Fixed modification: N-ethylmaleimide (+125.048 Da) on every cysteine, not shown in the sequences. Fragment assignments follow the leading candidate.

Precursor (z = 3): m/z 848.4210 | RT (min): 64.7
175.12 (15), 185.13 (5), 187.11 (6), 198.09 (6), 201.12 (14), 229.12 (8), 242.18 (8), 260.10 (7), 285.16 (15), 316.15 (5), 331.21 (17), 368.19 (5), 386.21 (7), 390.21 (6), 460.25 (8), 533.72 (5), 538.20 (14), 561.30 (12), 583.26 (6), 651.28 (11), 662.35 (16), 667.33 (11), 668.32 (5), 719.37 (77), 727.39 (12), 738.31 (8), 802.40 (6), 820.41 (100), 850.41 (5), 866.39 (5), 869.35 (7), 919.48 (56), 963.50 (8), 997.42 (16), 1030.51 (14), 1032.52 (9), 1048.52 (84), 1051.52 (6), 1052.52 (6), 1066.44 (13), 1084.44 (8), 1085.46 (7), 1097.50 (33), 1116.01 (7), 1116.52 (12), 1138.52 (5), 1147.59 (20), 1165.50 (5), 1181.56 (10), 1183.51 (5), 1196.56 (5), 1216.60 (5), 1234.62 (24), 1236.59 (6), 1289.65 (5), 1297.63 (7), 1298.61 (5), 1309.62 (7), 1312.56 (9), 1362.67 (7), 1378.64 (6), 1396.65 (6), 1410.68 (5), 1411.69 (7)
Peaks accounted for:
mz,ion
820.41,y8
1048.52,y10
719.37,y7
919.48,y9
1234.62,y12
1147.59,y11
331.21,y3
662.35,y6
175.12,y1
201.12,LS internal
538.20,PPCD internal
1030.51,y10-H2O
561.30,y5
651.28,PPCDL internal
1181.56,b10
1032.52,b9-H2O
963.50,b8
460.25,y4
242.18,LK internal
738.31,PPCDLS internal
229.12,DL internal
260.10,MQ internal
1116.01,y20++
1362.67,y13
1309.62,b11
802.40,y8-H2O
1378.64,b12-H2O
1396.65,b12
187.11,SV internal
1236.59,y22++
368.19,b6++
316.15,DLS internal
850.41,b7
185.13,b2
1216.60,y12-H2O
Interpretation: ALKPPCDLSMQSVEVTGTTEGVR (0.99)
Modifications: only the fixed ones | Calculated monoisotopic mass: 2542.2407 Da | Backbone bonds with an ion: 18 of 22 | Precursor neutral mass: 2542.241 Da | Order not shown by the fragments: P4-C6, S9-M10, G21-V22
Likely co-fragmented peptide: NAVITVPAYFNDSQR (2+, m/z 847.93): b3 285.16, y3 390.21, y9 1097.50, y10 1196.56

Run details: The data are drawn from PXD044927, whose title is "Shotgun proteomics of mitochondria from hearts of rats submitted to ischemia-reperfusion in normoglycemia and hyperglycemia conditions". In terms of species, the sample is from Rattus norvegicus. The digest was prepared with trypsin. Acquisition was done on Q Exactive HF.